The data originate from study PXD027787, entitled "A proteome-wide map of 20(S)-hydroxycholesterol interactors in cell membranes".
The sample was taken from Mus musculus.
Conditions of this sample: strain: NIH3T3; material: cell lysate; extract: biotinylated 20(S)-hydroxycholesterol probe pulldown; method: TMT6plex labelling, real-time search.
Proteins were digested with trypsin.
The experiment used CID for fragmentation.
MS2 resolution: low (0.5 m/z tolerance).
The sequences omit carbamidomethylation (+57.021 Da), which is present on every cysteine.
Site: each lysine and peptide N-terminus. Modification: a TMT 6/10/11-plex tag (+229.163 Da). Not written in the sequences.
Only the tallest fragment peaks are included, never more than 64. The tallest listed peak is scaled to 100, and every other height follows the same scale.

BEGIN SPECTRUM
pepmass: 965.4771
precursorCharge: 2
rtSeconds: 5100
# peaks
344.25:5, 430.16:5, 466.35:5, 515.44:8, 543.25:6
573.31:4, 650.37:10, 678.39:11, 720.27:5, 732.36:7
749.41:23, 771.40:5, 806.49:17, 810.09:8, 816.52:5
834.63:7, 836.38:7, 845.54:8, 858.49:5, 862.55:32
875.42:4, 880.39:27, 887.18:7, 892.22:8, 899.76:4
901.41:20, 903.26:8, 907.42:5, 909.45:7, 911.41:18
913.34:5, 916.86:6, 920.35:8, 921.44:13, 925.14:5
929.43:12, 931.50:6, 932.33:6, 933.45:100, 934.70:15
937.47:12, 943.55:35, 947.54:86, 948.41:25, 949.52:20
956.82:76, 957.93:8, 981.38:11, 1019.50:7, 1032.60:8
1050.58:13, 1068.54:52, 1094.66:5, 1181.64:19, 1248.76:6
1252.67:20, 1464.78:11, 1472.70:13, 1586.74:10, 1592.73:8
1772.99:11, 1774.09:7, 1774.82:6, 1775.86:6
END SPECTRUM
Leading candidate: NNGYAISTPTSEQYR
Confidence: 99%
Mods: only the fixed ones; Calculated monoisotopic mass: 1928.9431 Da; Error: -1.8 ppm; Share of listed intensity explained: 44%; Bond coverage: 11 of 14; Organism: Mus musculus; Order taken from the database: P9-T10, S11-E12, Y14-R15
Assignments: b1 = 344.25 | a2 = 430.16 | y3 = 466.35 | b3 = 515.44 | a4 = 650.37 | b4 = 678.39 | b5-NH3 = 732.36 | b5 = 749.41 | a6 = 834.63 | b6-NH3 = 845.54 | b6 = 862.55 | y7 = 880.39 | a7 = 921.44 | b7-H2O = 931.50 | parent-H2O(2+) = 956.82 | y8 = 981.38 | b8-H2O = 1032.60 | b8 = 1050.58 | y9 = 1068.54 | y10 = 1181.64 | b10 = 1248.76 | y11 = 1252.67 | b12 = 1464.78 | y13 = 1472.70 | y14 = 1586.74 | b13 = 1592.73